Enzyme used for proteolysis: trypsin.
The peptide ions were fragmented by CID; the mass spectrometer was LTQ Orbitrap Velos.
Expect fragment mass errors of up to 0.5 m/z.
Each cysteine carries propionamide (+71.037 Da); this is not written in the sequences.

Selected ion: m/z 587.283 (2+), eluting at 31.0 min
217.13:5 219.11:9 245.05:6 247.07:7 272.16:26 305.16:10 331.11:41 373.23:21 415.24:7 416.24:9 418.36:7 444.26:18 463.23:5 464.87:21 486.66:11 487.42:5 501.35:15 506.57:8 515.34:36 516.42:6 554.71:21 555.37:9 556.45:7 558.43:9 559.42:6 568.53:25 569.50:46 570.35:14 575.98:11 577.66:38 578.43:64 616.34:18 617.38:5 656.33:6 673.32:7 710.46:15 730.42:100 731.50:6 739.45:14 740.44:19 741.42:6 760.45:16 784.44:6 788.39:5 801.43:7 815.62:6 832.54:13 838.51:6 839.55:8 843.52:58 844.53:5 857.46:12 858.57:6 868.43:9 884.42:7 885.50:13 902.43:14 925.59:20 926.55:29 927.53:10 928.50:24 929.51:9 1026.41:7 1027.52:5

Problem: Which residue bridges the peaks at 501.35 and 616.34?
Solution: A residue mass of 115.03, that of aspartate (D), matches the observed gap of 114.99.

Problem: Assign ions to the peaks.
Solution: 272.16 is y2, 331.11 is b3, 373.23 is y3, 416.24 is a4, 444.26 is b4, 501.35 is y4, 515.34 is y8++, 558.43 is b5, 578.43 is precursor-H2O++, 616.34 is y5, 617.38 is y5 iso1, 656.33 is b6-NH3, 673.32 is b6, 730.42 is y6, 731.50 is y6 iso1, 784.44 is b7-NH3, 801.43 is b7, 843.52 is y7, 844.53 is y7 iso1, 884.42 is b8-H2O, 885.50 is b8-NH3, 902.43 is b8

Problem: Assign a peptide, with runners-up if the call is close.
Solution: SGWINDQTPR (confident)